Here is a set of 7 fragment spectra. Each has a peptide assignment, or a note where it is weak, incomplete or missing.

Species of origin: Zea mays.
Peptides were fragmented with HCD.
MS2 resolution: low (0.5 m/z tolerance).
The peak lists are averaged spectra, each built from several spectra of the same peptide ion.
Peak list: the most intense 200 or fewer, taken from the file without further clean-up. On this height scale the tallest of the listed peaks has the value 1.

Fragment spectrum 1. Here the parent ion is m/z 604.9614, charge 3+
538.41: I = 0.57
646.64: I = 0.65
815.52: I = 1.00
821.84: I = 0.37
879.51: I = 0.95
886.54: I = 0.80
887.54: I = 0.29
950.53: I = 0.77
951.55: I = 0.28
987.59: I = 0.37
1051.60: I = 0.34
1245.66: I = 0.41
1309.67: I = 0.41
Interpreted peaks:
mz,ion
538.41,y4
821.84,y15^2
879.51,y7
950.53,y8
951.55,y8 iso1
1051.60,y9
1309.67,y12
Call: AVSFVGSNTAGM[Oxidation]HIYSR - 90%
PTMs: oxidation on M12
Formula: C78H121N23O25S

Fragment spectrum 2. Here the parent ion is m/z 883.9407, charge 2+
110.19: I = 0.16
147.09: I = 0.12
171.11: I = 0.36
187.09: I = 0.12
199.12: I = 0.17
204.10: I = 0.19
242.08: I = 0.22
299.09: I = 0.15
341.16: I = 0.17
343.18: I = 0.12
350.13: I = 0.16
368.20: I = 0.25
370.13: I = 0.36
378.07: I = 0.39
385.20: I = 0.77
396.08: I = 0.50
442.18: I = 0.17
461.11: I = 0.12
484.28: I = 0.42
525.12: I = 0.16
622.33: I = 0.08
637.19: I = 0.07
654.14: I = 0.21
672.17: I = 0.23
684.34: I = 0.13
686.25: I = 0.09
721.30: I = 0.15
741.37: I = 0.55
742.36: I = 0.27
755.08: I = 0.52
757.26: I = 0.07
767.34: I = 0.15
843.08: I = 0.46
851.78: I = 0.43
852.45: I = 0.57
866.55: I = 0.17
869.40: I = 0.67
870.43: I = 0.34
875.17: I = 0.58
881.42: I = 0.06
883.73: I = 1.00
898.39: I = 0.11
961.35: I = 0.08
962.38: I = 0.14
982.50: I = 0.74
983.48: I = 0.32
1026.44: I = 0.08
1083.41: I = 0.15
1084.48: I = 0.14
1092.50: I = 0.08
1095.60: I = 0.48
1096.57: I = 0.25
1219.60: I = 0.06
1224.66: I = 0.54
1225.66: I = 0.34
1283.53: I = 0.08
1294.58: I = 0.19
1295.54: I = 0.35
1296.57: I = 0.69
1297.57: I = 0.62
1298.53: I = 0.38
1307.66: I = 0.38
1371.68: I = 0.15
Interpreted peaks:
mz,ion
110.19,imm(H)
368.20,a3
378.07,b3-H2O
385.20,y3
396.08,b3
484.28,y4
525.12,b4-H2O
654.14,b5-H2O
672.17,b5
684.34,y6
686.25,y12^2
741.37,y7
742.36,y7 iso1
755.08,y13^2
757.26,a6
767.34,b6-H2O
869.40,y8
870.43,y8 iso1
875.17,precursor-H2O^2
898.39,b7
982.50,y9
983.48,y9 iso1
1026.44,b8
1083.41,b9
1095.60,y10
1096.57,y10 iso1
1224.66,y11
1225.66,y11 iso1
1283.53,b11
1371.68,y12
Call: EEHM[Oxidation]ELLQGAEVPLR - 99%
PTMs: oxidation on M4
Formula: C75H123N21O26S

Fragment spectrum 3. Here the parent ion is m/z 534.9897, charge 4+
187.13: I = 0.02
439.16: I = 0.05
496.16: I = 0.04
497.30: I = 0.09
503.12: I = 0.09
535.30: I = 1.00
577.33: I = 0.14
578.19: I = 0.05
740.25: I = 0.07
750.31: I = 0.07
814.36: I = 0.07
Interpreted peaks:
mz,ion
187.13,y2-NH3
439.16,y8^2
496.16,y9^2
497.30,y13^3
577.33,y6
578.19,y6 iso1
740.25,y7
Call: EPNGSYVVHYNHYDGSNGK - 90%
PTMs: none
Formula: C93H129N27O32

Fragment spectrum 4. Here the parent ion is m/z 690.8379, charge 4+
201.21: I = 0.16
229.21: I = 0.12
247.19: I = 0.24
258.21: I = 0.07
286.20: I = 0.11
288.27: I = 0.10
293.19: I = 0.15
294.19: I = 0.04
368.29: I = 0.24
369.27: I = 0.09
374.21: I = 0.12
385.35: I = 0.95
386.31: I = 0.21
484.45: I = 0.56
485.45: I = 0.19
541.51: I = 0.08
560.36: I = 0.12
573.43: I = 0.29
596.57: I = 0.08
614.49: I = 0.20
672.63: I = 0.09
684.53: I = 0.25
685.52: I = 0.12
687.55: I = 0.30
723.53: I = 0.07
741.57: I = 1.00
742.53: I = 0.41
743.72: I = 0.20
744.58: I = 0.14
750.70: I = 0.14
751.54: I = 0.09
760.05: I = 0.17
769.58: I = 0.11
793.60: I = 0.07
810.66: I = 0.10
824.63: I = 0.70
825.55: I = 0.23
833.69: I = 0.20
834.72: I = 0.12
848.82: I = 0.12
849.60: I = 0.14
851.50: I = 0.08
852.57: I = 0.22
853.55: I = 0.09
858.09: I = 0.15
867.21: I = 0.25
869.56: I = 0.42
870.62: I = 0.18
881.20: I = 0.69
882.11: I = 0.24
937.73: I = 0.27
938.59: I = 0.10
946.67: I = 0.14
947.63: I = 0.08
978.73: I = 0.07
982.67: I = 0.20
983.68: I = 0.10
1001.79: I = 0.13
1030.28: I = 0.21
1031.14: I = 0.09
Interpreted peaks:
mz,ion
288.27,y2
293.19,b2
368.29,y3-NH3
385.35,y3
386.31,y3 iso1
484.45,y4
485.45,y4 iso1
560.36,b5-H2O
684.53,y6
685.52,y6 iso1
723.53,y7-H2O
741.57,y7
742.53,y7 iso1
760.05,b12-H2O^2 or b19^3
824.63,b13-H2O^2
833.69,b13^2
852.57,y8-NH3
853.55,y8-NH3 iso1
869.56,y8
870.62,y8 iso1
881.20,b14-H2O^2
937.73,b15-H2O^2
946.67,b15^2
982.67,y9
983.68,y9 iso1
1001.79,b16-H2O^2 or y17-H2O^2
Call: EYVEGYPREEHM[Oxidation]ELLQGAEVPLR - 90%
PTMs: oxidation on M12
Formula: C121H186N32O40S

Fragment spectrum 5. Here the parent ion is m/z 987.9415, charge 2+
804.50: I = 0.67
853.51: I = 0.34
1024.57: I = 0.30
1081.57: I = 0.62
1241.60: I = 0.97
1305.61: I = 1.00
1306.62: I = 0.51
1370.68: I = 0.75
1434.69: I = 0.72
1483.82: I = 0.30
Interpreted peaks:
mz,ion
1305.61,y12
1306.62,y12 iso1
1434.69,y13
Call: AIN[Deamidated]GALEC[Carbamidomethyl]GGNNPAQM[Oxidation]NAR - 40%; else AINGALEC[Carbamidomethyl]GGNNPAQM[Oxidation]N[Deamidated]AR - 10%; else AINGALEC[Carbamidomethyl]GGNNPAQ[Deamidated]M[Oxidation]NAR - 5%
Localization is not certain.

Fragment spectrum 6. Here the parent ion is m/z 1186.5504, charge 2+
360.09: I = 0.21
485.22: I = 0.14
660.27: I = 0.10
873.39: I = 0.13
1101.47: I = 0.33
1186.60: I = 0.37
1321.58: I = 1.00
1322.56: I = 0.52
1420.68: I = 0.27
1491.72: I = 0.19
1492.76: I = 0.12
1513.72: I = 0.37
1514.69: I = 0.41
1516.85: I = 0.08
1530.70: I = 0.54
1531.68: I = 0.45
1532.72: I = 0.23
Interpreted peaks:
mz,ion
360.09,y3
873.39,y8
1101.47,y10
1321.58,y12
1322.56,y12 iso1
1420.68,y13
1491.72,y14
1492.76,y14 iso1
Call: AGGTVFSNM[Oxidation]AVGYNNVDVEAANR - 90%
PTMs: oxidation on M9
Formula: C99H154N30O36S

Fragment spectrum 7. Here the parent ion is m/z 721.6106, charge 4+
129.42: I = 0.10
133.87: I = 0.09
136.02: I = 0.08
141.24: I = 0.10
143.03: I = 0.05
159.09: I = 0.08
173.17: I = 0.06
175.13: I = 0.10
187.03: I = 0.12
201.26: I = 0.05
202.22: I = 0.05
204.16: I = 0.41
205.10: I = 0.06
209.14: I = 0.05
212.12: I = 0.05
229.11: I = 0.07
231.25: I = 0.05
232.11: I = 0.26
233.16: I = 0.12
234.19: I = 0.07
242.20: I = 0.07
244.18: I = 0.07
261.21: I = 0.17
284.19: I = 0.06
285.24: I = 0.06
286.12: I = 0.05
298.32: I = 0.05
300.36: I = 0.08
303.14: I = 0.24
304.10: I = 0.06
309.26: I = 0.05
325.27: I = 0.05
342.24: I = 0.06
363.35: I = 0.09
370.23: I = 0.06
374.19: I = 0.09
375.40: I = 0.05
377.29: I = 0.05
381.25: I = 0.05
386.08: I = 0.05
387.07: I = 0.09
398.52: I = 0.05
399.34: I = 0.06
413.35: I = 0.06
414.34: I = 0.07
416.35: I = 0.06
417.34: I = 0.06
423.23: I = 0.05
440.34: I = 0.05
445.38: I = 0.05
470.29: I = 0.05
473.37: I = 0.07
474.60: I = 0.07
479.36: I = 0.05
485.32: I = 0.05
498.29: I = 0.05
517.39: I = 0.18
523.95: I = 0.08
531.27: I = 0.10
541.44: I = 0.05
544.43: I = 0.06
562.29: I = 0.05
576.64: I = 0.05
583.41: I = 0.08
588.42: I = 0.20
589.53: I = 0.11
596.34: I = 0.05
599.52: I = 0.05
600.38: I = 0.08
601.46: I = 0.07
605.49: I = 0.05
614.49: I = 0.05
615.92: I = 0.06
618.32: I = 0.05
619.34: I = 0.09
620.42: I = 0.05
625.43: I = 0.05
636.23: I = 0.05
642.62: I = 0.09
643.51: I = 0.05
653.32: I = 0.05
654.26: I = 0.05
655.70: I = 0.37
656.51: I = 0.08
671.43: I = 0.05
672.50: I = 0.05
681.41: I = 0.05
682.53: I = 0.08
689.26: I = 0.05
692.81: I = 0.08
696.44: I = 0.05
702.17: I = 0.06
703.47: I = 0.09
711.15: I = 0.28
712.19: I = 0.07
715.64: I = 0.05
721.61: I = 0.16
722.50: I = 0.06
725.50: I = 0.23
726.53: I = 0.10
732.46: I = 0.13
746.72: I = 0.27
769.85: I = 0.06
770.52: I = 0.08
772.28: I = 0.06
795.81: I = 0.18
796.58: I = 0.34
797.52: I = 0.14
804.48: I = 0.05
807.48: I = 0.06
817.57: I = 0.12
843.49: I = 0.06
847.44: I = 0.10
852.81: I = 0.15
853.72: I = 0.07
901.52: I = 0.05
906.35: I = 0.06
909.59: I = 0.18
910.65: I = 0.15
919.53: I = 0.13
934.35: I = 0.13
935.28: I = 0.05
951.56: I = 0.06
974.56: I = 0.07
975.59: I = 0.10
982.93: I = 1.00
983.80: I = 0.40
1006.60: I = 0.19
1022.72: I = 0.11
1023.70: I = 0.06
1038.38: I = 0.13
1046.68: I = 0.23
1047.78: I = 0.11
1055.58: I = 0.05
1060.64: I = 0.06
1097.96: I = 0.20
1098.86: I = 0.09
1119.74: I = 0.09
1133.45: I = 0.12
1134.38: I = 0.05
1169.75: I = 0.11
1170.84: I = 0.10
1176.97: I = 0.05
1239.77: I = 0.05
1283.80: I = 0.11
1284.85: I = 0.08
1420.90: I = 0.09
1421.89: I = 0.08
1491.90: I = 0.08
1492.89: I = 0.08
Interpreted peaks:
mz,ion
175.13,y1
204.16,a2
232.11,b2
303.14,b3
342.24,b4-H2O
363.35,y7^2
416.35,y4
517.39,y5
531.27,b6
588.42,y6
618.32,b7
655.70,y18^3
689.26,b8
725.50,y7
726.53,y7 iso1
796.58,y8 or y15^2
847.44,b25^3
909.59,y9
919.53,b10
982.93,y18^2
1022.72,y10
1023.70,y10 iso1
1169.75,y11
1170.84,y11 iso1
1492.89,y14
Call: C[Carbamidomethyl]AAGGNSATEPYIVAHN[Deamidated]FLLAHATAVAR - 95%
PTMs: carbamidomethylation on C1 and deamidation on N17
Formula: C126H195N37O39S